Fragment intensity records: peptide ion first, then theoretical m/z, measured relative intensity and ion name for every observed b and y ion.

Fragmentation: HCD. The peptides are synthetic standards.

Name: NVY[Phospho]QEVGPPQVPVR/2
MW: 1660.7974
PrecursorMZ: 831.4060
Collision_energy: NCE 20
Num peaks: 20
175.119 6 y1
214.119 7 b2
371.240 48 y3
457.148 13 b3
470.309 10 y4
585.207 10 b4
695.420 2 y6
714.249 27 b5
724.850 16 y12++
792.473 55 y7
813.318 57 b6
849.494 100 y8
870.339 29 b7
948.562 22 y9
1077.605 10 y10
1192.503 8 b10
1205.664 12 y11
1291.572 35 b11
1448.693 11 y12
1487.693 2 b13

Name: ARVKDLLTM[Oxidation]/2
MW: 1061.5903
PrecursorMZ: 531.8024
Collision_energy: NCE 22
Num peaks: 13
166.053 65 y1
228.146 3 b2
267.101 100 y2
380.185 11 y3
398.756 7 b7++
449.279 50 b8++
455.309 9 b4
493.269 26 y4
570.336 42 b5
683.420 22 b6
796.504 99 b7
835.459 8 y7
897.552 51 b8

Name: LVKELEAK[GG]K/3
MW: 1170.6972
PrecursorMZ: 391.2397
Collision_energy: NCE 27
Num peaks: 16
147.113 18 y1
213.160 25 b2
292.194 3 b5++
341.255 2 b3
356.716 4 b6++
389.251 24 y2
460.288 53 y3
470.297 23 b4
480.280 100 y7++
529.814 77 y8++
583.381 12 b5
589.330 33 y4
702.414 35 y5
712.424 7 b6
783.461 2 b7
831.457 61 y6

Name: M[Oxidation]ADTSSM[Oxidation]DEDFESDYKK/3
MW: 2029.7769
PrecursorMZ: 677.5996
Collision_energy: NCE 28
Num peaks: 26
147.113 24 y1
219.080 66 b2
275.208 13 y2
334.107 25 b3
435.154 16 b4
438.271 21 y3
458.724 33 y7++
516.238 5 y8++
522.186 5 b5
553.298 7 y4
580.759 8 y9++
638.272 20 y10++
640.330 62 y5
711.790 21 y11++
755.306 54 y12++
769.373 50 y6
798.822 60 y13++
849.346 67 y14++
871.281 7 b8
906.859 100 y15++
916.441 48 y7
942.378 45 y16++
1031.468 72 y8
1115.350 16 b10
1160.511 15 y9
1275.538 17 y10

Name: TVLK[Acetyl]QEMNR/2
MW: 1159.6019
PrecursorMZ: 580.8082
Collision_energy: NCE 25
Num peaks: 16
175.119 4 y1
201.123 45 b2
289.162 8 y2
314.207 9 b3
420.202 9 y3
424.208 13 y6++
480.750 100 y7++
484.313 12 b4
530.284 5 y8++
549.245 18 y4
612.372 3 b5
677.304 53 y5
741.414 3 b6
847.409 42 y6
872.455 1 b7
960.493 73 y7

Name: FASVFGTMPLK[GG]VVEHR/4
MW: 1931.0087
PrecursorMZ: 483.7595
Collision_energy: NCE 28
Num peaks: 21
175.119 3 y1
219.113 7 b2
306.145 3 b3
312.178 7 y2
364.549 17 y8+++
405.213 3 b4
408.229 2 y9+++
441.220 5 y3
497.793 6 y7++
540.289 7 y4
546.320 100 y8++
609.303 1 b6
611.840 11 y9++
639.357 9 y5
662.364 4 y10++
690.874 11 y11++
710.351 3 b7
764.409 13 y12++
881.495 6 y6
994.579 2 y7
1091.632 3 y8

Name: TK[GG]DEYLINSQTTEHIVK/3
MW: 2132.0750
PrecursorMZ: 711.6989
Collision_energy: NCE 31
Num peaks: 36
147.113 21 y1
230.114 2 b3++
246.181 17 y2
248.666 2 y4++
344.193 14 b2
359.265 8 y3
363.711 3 y6++
414.235 4 y7++
432.709 7 b6++
459.220 9 b3
478.264 3 y8++
489.251 5 b7++
496.324 19 y4
521.780 11 y9++
578.801 14 y10++
588.262 8 b4
589.788 5 b9++
625.367 11 y5
635.344 5 y11++
691.886 2 y12++
726.414 27 y6
751.326 56 b5
819.386 5 b13++
827.462 60 y7
864.410 100 b6
887.916 5 b14++
895.452 9 y15++
944.458 2 b15++
955.521 20 y8
977.494 29 b7
1042.553 35 y9
1091.537 5 b8
1156.596 43 y10
1178.569 3 b9
1269.680 7 y11
1382.764 2 y12

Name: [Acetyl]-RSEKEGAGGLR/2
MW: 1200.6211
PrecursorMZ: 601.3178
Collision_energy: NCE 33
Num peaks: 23
175.119 100 y1
199.119 63 b1
286.151 11 b2
345.224 6 y3
394.225 8 y8++
402.246 12 y4
415.194 43 b3
457.720 7 b9++
473.283 7 y5
502.262 22 y10++
514.262 11 b10++
530.305 99 y6
543.289 16 b4
659.347 51 y7
672.331 41 b5
729.353 8 b6
787.442 59 y8
800.390 10 b7
857.411 11 b8
914.433 16 b9
916.485 17 y9
1003.517 63 y10
1027.517 31 b10

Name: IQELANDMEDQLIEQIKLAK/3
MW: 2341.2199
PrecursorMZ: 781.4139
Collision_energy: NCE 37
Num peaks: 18
147.113 53 y1
218.150 37 y2
242.150 91 b2
331.234 37 y3
371.193 100 b3
459.329 53 y4
484.277 25 b4
572.413 17 y5
700.472 18 y6
784.384 13 b7
829.514 45 y7
837.443 8 y14++
929.983 9 y16++
942.598 33 y8
1055.682 19 y9
1183.741 13 y10
1298.768 19 y11
1427.810 16 y12

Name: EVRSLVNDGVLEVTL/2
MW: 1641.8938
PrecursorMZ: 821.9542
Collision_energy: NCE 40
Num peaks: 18
132.102 14 y1
229.118 8 b2
233.150 53 y2
332.218 1 y3
385.219 10 b3
399.727 3 b7++
457.241 8 b8++
472.251 6 b4
485.751 12 b9++
535.285 2 b10++
585.336 12 b5
684.404 23 b6
798.447 12 b7
913.474 66 b8
970.495 100 b9
1069.564 77 b10
1182.648 15 b11
1311.690 31 b12

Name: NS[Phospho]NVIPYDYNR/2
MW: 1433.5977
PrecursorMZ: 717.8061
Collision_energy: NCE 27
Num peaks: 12
175.119 1 y1
282.049 2 b2
396.091 2 b3
452.225 4 y3
495.160 15 b4
567.252 2 y4
608.244 3 b5
730.315 2 y5
827.368 100 y6
940.452 24 y7
1039.521 3 y8
1153.564 2 y9

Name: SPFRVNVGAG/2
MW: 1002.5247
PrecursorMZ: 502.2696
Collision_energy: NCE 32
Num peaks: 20
147.076 43 y2
185.092 12 b2
204.098 22 y3
303.166 6 y4
332.160 1 b3
351.190 52 b6++
400.724 30 b7++
417.209 1 y5
429.235 58 b8++
458.754 15 y9++
464.754 11 b9++
488.262 12 b4
587.330 9 b5
672.379 9 y7
701.373 70 b6
800.441 41 b7
819.447 27 y8
857.463 100 b8
916.500 3 y9
928.500 3 b9

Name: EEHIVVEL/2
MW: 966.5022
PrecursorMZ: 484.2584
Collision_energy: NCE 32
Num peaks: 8
132.102 87 y1
261.145 4 y2
304.656 2 b5++
396.151 100 b3
509.235 89 b4
608.304 91 b5
707.372 40 b6
836.415 14 b7

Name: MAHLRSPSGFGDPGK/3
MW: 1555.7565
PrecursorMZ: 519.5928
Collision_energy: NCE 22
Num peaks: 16
147.113 2 y1
203.085 1 b2
204.134 1 y2
301.187 58 y3
340.144 4 b3
440.727 2 b8++
453.228 1 b4
542.771 2 b10++
552.775 2 y11++
609.329 6 b5
620.304 2 y6
628.796 100 b12++
677.325 2 y7
677.847 4 y13++
705.833 1 b14++
713.365 3 y14++